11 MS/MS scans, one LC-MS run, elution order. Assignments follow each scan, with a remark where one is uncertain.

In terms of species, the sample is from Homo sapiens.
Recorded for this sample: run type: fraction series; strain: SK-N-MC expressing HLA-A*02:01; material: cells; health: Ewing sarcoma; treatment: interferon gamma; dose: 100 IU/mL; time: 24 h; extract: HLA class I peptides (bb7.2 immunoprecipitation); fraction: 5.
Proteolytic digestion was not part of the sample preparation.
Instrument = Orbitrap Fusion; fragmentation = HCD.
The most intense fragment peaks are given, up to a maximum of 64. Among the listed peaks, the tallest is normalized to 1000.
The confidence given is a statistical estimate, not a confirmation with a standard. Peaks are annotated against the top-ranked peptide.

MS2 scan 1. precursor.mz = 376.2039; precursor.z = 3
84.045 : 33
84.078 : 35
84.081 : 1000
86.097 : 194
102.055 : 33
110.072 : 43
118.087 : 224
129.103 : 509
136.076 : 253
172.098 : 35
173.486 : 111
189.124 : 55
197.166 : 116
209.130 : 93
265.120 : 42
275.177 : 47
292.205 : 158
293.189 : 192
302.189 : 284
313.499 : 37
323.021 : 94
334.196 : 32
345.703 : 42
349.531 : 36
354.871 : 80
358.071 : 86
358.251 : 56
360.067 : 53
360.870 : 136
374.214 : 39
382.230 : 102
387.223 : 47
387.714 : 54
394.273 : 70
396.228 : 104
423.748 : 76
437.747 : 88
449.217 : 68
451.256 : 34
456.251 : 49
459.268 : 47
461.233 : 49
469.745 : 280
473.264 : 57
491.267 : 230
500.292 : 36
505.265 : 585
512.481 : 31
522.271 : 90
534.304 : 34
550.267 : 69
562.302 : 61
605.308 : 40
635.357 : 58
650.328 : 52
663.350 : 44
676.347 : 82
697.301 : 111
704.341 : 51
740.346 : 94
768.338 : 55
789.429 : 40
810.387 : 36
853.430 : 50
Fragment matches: imm E-H2O at 84.045; imm K-NH3 at 84.081; imm L/I at 86.097; imm E at 102.055; y1 at 118.087; imm Y at 136.076; y2 at 189.124; b5++ at 345.703; parent-CH4SO+++ at 354.871; b6-H2O++ at 387.223; b6-NH3++ at 387.714; b6++ at 396.228; internal YER at 449.217; b7-NH3++ at 461.233; b7++ at 469.745; b8++ at 505.265; internal YERT at 550.267; internal IYER at 562.302; y6-H2O at 704.341
Peptide: KIYERTM[Oxidation]AV 98%
Calculated mass: 1125.5852 Da
Mass error: +4.1 ppm

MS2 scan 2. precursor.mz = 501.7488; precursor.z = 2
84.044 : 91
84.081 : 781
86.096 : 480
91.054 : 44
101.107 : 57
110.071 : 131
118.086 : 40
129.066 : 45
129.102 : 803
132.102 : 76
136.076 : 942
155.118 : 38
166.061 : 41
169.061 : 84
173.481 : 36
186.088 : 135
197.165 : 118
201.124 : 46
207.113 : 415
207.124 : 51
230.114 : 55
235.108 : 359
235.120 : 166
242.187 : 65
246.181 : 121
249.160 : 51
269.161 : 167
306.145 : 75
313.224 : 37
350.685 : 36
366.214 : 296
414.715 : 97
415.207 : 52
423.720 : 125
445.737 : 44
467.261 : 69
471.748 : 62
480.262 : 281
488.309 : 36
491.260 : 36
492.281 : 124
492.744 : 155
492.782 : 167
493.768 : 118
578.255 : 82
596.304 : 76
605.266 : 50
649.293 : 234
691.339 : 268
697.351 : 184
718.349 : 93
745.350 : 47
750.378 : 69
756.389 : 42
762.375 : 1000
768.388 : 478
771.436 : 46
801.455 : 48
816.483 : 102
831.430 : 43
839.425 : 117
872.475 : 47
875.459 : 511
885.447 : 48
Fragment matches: imm E-H2O at 84.044; imm L/I at 86.096; imm H at 110.071; y1 at 132.102; imm Y at 136.076; a2 at 207.113; b2 at 235.108; y2 at 269.161; b3 at 306.145; y3 at 366.214; y4 at 467.261; parent-H2O++ at 492.744; y5 at 596.304; y6 at 697.351; y7-H2O at 750.378; y7 at 768.388; y8 at 839.425
Peptide: YAATETPHL 99%
Calculated mass: 1001.4818 Da
Mass error: +1.2 ppm

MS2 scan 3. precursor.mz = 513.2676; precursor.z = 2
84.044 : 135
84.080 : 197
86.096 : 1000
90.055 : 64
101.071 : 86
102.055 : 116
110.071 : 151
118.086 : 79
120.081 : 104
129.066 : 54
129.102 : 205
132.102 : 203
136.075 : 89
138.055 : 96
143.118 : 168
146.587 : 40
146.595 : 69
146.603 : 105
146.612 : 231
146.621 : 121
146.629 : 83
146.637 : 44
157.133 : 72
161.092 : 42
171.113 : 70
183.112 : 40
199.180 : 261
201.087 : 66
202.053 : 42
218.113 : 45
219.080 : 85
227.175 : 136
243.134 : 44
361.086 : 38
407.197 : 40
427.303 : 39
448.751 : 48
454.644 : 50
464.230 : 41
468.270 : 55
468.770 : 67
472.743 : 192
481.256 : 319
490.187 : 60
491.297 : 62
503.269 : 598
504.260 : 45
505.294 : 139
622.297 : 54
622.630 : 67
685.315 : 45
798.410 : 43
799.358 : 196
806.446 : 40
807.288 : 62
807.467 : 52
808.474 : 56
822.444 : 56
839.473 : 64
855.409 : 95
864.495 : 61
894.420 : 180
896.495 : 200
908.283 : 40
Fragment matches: imm E-H2O at 84.044; imm L/I at 86.096; imm E at 102.055; imm H at 110.071; y1 at 132.102; a2 at 199.180; b2 at 227.175; parent-H2O++ at 504.260; y6 at 685.315; y7 at 799.358
Peptide: LLNAEEHSI 90%
Calculated mass: 1024.5189 Da
Mass error: +1.7 ppm

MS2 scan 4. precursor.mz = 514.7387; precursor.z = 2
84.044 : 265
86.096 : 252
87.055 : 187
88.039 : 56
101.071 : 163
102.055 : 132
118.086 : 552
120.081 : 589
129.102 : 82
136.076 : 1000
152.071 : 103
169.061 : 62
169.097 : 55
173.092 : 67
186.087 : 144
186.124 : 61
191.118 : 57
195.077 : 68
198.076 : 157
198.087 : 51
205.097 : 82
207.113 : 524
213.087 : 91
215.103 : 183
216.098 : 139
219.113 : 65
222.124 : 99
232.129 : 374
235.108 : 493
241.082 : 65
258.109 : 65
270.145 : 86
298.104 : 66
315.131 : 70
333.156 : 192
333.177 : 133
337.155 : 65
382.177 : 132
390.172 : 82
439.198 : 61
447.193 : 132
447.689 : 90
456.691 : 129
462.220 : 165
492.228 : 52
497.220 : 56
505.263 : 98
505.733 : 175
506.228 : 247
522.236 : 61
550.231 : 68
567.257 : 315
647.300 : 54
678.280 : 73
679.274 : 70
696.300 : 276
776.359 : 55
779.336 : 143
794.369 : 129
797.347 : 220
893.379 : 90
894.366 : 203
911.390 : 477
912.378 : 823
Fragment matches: imm E-H2O at 84.044; imm N at 87.055; imm Q at 101.071; imm E at 102.055; y1 at 118.086; imm F at 120.081; imm Y at 136.076; internal GQ at 186.087; internal AF-CO at 191.118; internal TN-H2O at 198.087; internal FG at 205.097; a2 at 207.113; y2-NH3 at 215.103; internal TN at 216.098; internal AF at 219.113; y2 at 232.129; b2 at 235.108; internal QE at 258.109; internal GQE at 315.131; internal FGQ at 333.156; y3 at 333.177; b3 at 382.177; b4 at 439.198; y4 at 462.220; parent-H2O++ at 505.733; parent-NH3++ at 506.228; b5-NH3 at 550.231; b5 at 567.257; y6 at 647.300; b6-NH3 at 679.274; b6 at 696.300; y7-H2O at 776.359; b7-H2O at 779.336; y7 at 794.369; b7 at 797.347; b8-H2O at 893.379; b8-NH3 at 894.366; b8 at 911.390
Peptide: YAFGQETNV 99%
Calculated mass: 1027.4611 Da
Mass error: +1.7 ppm

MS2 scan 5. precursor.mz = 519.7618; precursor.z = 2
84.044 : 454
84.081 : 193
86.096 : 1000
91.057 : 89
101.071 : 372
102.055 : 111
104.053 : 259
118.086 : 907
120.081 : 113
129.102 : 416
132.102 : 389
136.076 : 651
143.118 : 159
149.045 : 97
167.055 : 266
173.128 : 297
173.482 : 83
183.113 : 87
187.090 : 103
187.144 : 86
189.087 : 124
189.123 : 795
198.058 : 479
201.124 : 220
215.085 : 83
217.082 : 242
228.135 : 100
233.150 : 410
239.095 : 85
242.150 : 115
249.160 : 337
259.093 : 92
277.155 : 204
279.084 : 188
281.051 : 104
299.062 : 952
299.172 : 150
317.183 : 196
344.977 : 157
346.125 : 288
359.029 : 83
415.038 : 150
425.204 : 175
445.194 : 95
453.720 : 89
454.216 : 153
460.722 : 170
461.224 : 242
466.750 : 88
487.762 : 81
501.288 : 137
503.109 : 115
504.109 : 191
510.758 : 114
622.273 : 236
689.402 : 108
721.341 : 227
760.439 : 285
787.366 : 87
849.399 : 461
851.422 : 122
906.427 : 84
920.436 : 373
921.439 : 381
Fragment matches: imm Q-NH3 at 84.044; imm K-NH3 at 84.081; imm L/I at 86.096; imm Q at 101.071; imm M at 104.053; y1 at 132.102; b2-CH4SO at 215.085; y2-H2O at 242.150; b2 at 279.084; b8++ at 454.216; parent-CH4SO++ at 487.762; parent-H2O++ at 510.758; y6 at 689.402; y7 at 760.439
Peptide: M[Oxidation]MAGMKIQL 45% / MM[Oxidation]AGMKIQL 45%
The doubt is over which residue is modified.
Likely interfering peptide: YLSEEVQAV (2+), giving y1 at 118.086; y2 at 189.123; b2 at 277.155; y3 at 317.183; b5 at 622.273; b6 at 721.341; b7 at 849.399; b8 at 920.436

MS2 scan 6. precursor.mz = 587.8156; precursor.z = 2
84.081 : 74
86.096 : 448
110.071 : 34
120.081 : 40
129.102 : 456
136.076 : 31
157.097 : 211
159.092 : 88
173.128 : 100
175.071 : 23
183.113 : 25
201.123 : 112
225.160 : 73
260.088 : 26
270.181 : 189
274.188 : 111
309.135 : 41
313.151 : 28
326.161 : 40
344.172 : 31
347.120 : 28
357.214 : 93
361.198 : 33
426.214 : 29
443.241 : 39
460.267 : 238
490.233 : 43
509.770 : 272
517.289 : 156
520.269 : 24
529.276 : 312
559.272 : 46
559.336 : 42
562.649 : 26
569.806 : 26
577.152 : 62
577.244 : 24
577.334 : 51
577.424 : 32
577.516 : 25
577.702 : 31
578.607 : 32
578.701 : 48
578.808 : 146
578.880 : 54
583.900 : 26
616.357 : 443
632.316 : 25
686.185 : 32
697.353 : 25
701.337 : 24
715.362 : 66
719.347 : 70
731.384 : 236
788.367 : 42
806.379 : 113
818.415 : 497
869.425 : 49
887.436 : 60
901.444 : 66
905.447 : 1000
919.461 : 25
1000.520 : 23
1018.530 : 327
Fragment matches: imm L/I at 86.096; a2 at 129.102; b2 at 157.097; imm W at 159.092; internal LS-CO at 173.128; internal SS at 175.071; internal LS-H2O at 183.113; internal LS at 201.123; internal SDG at 260.088; b3 at 270.181; y2 at 274.188; internal SSDG at 347.120; b4 at 357.214; y3-NH3 at 443.241; y3 at 460.267; y9++ at 509.770; b10-H2O++ at 520.269; b10++ at 529.276; b6 at 559.272; y4 at 559.336; parent-H2O++ at 578.808; y5 at 616.357; b8-H2O at 697.353; b8 at 715.362; y6 at 731.384; y7 at 818.415; y8-H2O at 887.436; b9 at 901.444; y8 at 905.447; y9-H2O at 1000.520; y9 at 1018.530
Peptide: GVLSSDGVWRV 99%
Calculated mass: 1173.6142 Da
Mass error: +2.1 ppm

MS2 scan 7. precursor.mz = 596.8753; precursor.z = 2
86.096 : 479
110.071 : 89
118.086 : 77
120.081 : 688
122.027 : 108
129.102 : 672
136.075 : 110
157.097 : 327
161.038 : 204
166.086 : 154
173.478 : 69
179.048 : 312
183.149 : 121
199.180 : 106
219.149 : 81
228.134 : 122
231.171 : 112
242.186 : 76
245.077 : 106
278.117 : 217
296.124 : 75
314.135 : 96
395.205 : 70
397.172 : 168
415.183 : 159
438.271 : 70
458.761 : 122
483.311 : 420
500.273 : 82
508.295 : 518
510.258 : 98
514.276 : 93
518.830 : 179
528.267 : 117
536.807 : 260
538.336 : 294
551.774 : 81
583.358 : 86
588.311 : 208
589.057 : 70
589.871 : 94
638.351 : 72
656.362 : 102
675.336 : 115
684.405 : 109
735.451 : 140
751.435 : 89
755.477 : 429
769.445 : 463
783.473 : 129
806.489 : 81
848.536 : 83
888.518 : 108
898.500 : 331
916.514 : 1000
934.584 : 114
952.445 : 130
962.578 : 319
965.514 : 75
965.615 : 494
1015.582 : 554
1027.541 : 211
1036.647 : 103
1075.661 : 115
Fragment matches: imm L/I at 86.096; y1 at 118.086; a2 at 129.102; b2 at 157.097; b3 at 228.134; y2 at 231.171; b5 at 438.271; y9++ at 483.311; y10++ at 518.830; b11++ at 538.336; y7 at 755.477; a10 at 934.584; b10 at 962.578; y9 at 965.615; y10 at 1036.647; b11 at 1075.661
Peptide: GVAPLPRSALLV 90%
Calculated mass: 1191.7339 Da
Mass error: +1.8 ppm
Likely interfering peptide: KLPSETIFVGC (2+), giving y1 at 122.027; y2 at 179.048; b2 at 242.186; y3 at 278.117; b6 at 656.362; b7 at 769.445; b8 at 916.514; y9 at 952.445; b9 at 1015.582

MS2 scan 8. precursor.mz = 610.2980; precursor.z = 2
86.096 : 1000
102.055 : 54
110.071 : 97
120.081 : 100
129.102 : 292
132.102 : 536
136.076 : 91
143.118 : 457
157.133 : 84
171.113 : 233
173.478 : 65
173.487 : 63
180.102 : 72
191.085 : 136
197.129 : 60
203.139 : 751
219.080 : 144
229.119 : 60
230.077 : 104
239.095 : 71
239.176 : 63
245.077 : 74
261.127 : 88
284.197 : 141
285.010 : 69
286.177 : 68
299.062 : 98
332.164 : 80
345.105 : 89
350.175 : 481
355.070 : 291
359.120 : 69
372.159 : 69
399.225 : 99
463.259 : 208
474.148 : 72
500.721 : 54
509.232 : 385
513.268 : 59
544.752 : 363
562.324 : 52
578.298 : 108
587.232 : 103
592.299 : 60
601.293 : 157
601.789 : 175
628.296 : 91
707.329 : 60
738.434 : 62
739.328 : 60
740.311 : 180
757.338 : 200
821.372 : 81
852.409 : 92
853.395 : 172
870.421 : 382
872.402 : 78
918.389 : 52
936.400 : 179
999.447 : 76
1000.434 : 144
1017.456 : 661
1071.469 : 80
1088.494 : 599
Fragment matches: imm L/I at 86.096; imm E at 102.055; y1 at 132.102; a2 at 143.118; b2 at 171.113; internal M[Oxidation]A-CO at 191.085; y2 at 203.139; internal M[Oxidation]A at 219.080; internal LD at 229.119; internal DN at 230.077; internal DE at 245.077; internal IM[Oxidation] at 261.127; b3 at 284.197; y3-CH4SO at 286.177; y3-H2O at 332.164; internal DND at 345.105; y3 at 350.175; internal NDE at 359.120; b4 at 399.225; y4 at 463.259; internal DNDE at 474.148; b5 at 513.268; parent-CH4SO++ at 578.298; y5 at 592.299; parent-H2O++ at 601.293; parent-NH3++ at 601.789; b6 at 628.296; y6 at 707.329; b7-H2O at 739.328; b7-NH3 at 740.311; b7 at 757.338; y7 at 821.372; b8-H2O at 852.409; b8-NH3 at 853.395; b8 at 870.421; y8-CH4SO at 872.402; y8-H2O at 918.389; y8 at 936.400; b9-H2O at 999.447; b9-NH3 at 1000.434; b9 at 1017.456; b10-NH3 at 1071.469; b10 at 1088.494
Peptide: GLLDNDEIM[Oxidation]AL 99%
Calculated mass: 1218.5802 Da
Mass error: +1.0 ppm

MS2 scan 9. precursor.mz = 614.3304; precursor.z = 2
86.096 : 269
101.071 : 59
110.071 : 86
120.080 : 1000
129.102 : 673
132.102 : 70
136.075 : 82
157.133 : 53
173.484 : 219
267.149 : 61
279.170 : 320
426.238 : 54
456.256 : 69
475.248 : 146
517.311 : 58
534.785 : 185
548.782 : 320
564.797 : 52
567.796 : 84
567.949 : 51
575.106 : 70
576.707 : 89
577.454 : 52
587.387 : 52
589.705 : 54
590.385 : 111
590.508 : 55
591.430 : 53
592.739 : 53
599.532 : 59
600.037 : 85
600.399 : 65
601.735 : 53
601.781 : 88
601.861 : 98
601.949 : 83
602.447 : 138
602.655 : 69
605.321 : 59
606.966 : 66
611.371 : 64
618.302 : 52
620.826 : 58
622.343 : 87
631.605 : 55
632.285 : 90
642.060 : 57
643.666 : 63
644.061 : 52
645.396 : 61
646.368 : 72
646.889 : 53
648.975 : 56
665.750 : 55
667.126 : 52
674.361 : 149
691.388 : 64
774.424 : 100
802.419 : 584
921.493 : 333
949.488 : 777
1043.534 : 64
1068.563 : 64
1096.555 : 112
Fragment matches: imm L/I at 86.096; imm Q at 101.071; imm F at 120.080; y1 at 132.102; a2 at 157.133; y2 at 279.170; y3 at 426.238; b4 at 456.256; b8++ at 475.248; b9++ at 548.782; parent-H2O++ at 605.321; a6 at 646.368; b6 at 674.361; a7 at 774.424; b7 at 802.419; a8 at 921.493; b8 at 949.488; y8 at 1043.534; a9 at 1068.563; b9 at 1096.555
Peptide: ALDRFAQFFL 99%
Calculated mass: 1226.6448 Da
Mass error: +1.2 ppm

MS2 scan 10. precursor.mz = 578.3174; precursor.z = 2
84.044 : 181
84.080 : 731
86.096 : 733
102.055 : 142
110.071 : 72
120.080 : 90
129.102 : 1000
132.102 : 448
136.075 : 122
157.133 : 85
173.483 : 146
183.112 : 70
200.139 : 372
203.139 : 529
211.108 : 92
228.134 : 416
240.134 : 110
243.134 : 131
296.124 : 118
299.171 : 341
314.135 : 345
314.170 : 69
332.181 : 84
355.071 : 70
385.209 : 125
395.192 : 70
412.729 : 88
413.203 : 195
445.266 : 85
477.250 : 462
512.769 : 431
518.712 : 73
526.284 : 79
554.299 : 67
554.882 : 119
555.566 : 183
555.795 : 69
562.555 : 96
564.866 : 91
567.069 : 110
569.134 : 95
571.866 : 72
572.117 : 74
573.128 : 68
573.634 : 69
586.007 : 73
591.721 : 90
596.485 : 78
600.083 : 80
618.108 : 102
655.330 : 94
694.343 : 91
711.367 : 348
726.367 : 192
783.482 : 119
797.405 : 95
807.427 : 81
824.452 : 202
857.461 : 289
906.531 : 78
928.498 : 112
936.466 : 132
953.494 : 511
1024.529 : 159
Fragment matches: imm E-H2O at 84.044; imm L/I at 86.096; imm E at 102.055; y1 at 132.102; a2 at 200.139; y2 at 203.139; b2-NH3 at 211.108; b2 at 228.134; internal LE at 243.134; internal PTD-H2O at 296.124; b3 at 299.171; internal PTD at 314.135; y3-H2O at 314.170; y3 at 332.181; internal PTDV at 413.203; y4 at 445.266; internal PTDVL at 526.284; internal PTDVLE at 655.330; b7-NH3 at 694.343; b7 at 711.367; b8-NH3 at 807.427; b8 at 824.452; y8 at 857.461; y9 at 928.498; b9-NH3 at 936.466; b9 at 953.494; b10 at 1024.529
Peptide: NLAPTDVLEAL 99%
Calculated mass: 1154.6183 Da
Mass error: +1.7 ppm

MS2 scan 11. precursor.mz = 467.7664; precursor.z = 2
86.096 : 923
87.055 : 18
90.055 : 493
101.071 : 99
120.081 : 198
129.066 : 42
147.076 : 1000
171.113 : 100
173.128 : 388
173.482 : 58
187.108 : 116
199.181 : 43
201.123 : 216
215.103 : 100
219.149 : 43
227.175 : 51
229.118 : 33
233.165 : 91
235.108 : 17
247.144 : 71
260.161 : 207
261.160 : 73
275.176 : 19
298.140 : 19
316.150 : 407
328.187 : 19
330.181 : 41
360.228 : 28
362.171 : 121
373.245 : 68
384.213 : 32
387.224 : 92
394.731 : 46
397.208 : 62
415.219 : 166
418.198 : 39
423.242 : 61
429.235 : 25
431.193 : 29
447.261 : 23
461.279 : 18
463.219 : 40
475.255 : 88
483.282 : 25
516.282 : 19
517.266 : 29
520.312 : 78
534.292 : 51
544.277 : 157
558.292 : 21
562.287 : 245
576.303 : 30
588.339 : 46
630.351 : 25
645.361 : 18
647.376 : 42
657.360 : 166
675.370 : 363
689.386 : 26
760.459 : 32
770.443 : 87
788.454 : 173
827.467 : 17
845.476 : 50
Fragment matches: imm L/I at 86.096; y1 at 90.055; imm F at 120.081; y2-H2O at 129.066; y2 at 147.076; internal IG at 171.113; a2 at 173.128; internal DV-CO at 187.108; internal II-CO at 199.181; b2 at 201.123; internal DV at 215.103; internal VF-CO at 219.149; internal II at 227.175; internal LD at 229.118; internal FI-CO at 233.165; internal VF at 247.144; y3 at 260.161; internal FI at 261.160; b3-H2O at 298.140; b3 at 316.150; internal LDV at 328.187; internal VFI at 360.228; internal DVF at 362.171; y4 at 373.245; a4 at 387.224; b4-H2O at 397.208; b4 at 415.219; internal LDVF at 475.255; y5 at 520.312; a5 at 534.292; b5-H2O at 544.277; b5 at 562.287; a6 at 647.376; b6-H2O at 657.360; b6 at 675.370; a7 at 760.459; b7-H2O at 770.443; b7 at 788.454; b8-H2O at 827.467; b8 at 845.476
Peptide: SLDVFIIGA 99%
Calculated mass: 933.5171 Da
Mass error: +1.2 ppm